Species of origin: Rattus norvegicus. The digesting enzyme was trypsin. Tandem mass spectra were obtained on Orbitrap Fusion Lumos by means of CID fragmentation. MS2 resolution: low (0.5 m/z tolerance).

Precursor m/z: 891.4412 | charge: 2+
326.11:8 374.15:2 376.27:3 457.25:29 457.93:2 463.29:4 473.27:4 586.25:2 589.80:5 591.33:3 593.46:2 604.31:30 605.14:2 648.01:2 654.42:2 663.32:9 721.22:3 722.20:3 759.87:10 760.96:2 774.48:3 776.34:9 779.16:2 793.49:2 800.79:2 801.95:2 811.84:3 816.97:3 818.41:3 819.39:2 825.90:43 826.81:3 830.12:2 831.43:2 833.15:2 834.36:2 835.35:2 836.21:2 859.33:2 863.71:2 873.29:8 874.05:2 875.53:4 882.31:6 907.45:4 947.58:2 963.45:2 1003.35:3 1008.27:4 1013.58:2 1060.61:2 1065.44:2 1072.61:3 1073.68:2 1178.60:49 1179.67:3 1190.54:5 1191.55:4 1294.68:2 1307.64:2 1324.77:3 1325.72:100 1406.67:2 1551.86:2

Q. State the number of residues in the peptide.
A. Residues: 14.

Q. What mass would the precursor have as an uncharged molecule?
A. The value is 1780.868 Da, the product of (m/z − 1.00728) and 2.

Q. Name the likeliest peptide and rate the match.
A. [TMT6plex]-ESM[Oxidation]GEQTGLFPEVL
Probability correct: 99%

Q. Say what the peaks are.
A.
- 457.25: y4
- 604.31: y5
- 774.48: y7
- 875.53: y8
- 907.45: b6
- 1178.60: b9
- 1325.72: b10
- 1406.67: y13-NH3
- 605.14: y5 13C
- 1179.67: b9 13C

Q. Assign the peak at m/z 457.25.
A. The peak at m/z 457.25 is y4: the last 4 residues (PEVL), charge 1+.

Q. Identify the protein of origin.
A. Cytochrome P450 2D3 (Cyp2d3, P12938), residues 214 to 227.